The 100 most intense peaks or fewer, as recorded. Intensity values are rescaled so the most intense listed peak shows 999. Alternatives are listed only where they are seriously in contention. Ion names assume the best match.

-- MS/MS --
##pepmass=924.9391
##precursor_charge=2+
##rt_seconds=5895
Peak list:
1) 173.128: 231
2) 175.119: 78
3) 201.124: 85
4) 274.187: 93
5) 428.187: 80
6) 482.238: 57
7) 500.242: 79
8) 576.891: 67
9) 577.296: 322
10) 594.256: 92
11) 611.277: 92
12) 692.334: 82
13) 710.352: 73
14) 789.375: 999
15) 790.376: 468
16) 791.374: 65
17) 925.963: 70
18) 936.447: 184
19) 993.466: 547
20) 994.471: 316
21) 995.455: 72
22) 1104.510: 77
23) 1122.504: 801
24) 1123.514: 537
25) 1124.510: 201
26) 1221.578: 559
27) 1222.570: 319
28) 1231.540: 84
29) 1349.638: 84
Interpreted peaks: 175.119 y1 +R, 274.187 y2 +V, 577.296 y5 +SSE, 789.375 y7 +PD, 936.447 y8 +F, 993.466 y9 +G, 1122.504 y10 +E, 1221.578 y11 +V, 1349.638 y12 +Q, 201.124 b2 +SI, 482.238 b5-H2O, 611.277 b6-NH3, 710.352 b7-NH3, 173.128 a2, 428.187 internal-ANNQ, 790.376 y7 isotope, 791.374 y7 2nd isotope, 994.471 y9 isotope, 1123.514 y10 isotope, 1124.510 y10 2nd isotope
Peptide call: SIANNQVEGFPDSSEVR
Match confidence: 99%
Elemental formula: C77H121N23O30 | Calculated mass: 1847.8650 Da | Precursor error: -0.7 ppm | Explained intensity: 86% | Bond coverage: 10 of 16 | Measured neutral mass: 1847.864 Da | Stretches of unproven order: S1-I2, A3-N5, P11-D12, S13-E15

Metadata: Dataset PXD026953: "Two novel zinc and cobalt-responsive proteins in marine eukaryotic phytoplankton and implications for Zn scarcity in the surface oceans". Conditions of this sample: organism: Thalassiosira pseudonana; strain: CCMP1335; material: whole cells; treatment: zinc added (no cobalt); time: log phase; medium: EDTA-buffered trace metal seawater medium. Enzymatic digestion was performed using trypsin. Spectra from Q Exactive.